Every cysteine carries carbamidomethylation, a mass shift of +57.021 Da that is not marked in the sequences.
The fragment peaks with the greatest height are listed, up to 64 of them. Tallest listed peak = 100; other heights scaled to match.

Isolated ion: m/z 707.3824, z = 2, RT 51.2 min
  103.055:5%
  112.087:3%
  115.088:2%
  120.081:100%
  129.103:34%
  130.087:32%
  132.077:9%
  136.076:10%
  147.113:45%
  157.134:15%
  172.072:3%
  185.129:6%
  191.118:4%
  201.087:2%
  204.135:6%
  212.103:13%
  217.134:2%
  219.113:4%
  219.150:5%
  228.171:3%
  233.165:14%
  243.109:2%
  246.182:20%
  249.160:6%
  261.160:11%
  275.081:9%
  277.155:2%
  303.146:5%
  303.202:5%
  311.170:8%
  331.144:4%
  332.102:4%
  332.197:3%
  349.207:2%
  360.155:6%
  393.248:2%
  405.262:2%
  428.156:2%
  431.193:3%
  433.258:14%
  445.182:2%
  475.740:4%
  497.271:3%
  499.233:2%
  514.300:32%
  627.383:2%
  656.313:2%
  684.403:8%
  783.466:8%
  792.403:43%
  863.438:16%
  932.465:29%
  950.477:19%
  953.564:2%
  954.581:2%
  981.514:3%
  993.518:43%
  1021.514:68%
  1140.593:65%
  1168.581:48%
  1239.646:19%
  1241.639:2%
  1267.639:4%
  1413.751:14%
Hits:
- LYRPFDASAFVK (confidence 0.99)
PTMs: none
Precursor mass error: +3.5 ppm
Cleavages seen: 8 of 11
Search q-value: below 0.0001
Precursor neutral mass: 1412.750 Da
Residues the ladder does not order: L1-Y2, P4-D6
What each peak is:
| m/z | ion |
|---|---|
| 147.11 | y1 |
| 246.18 | y2 |
| 393.25 | y3 |
| 981.51 | y9 |
| 277.16 | b2 |
| 433.26 | b3 |
| 792.40 | b6 |
| 863.44 | b7 |
| 950.48 | b8 |
| 475.74 | b8++ |
| 1021.51 | b9 |
| 1168.58 | b10 |
| 1267.64 | b11 |
| 129.10 | y1-H2O |
| 130.09 | y1-NH3 |
| 228.17 | y2-H2O |
| 932.47 | b8-H2O |
| 249.16 | a2 |
| 405.26 | a3 |
| 993.52 | a9 |
| 1140.59 | a10 |
| 1413.75 | p |
| 191.12 | AF-CO internal |
| 219.11 | AF internal |
| 360.16 | PFD internal |
| 431.19 | PFDA internal |
| 112.09 | R-NH3 immonium |
| 120.08 | F immonium |
| 136.08 | Y immonium |
Another precursor seems to contribute: AINCGIVGLPNVGK (2+, m/z 706.39): b2 185.13, y2 204.14, y3 303.20, y5 514.30, y6 627.38, y7 684.40

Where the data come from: Experimental condition: material: cell pellet. The protease used was trypsin. The data come from Q Exactive.